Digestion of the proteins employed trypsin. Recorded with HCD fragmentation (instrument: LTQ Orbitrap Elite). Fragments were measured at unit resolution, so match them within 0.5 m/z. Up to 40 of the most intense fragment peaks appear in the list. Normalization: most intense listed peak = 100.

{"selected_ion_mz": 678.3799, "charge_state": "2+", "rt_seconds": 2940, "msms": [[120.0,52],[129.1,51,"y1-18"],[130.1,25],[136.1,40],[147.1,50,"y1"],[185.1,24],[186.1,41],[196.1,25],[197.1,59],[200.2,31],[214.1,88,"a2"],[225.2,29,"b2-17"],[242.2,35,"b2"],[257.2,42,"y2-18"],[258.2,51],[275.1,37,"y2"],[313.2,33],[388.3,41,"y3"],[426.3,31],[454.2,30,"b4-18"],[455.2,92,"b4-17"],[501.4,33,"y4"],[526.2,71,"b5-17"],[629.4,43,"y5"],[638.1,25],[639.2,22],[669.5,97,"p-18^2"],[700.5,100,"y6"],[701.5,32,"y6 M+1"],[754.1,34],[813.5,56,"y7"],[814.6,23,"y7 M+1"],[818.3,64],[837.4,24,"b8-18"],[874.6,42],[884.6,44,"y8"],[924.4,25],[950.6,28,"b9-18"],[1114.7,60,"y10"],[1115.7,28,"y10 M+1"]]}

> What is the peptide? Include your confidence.
QLDDALAQLIQK
Certainty: 0.99

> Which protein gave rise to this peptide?
Type III secretion system protein, IpaC family, putative (DVUA0111, Q72WH8, Nitratidesulfovibrio vulgaris), residues 266 to 277.

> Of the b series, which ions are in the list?
b2.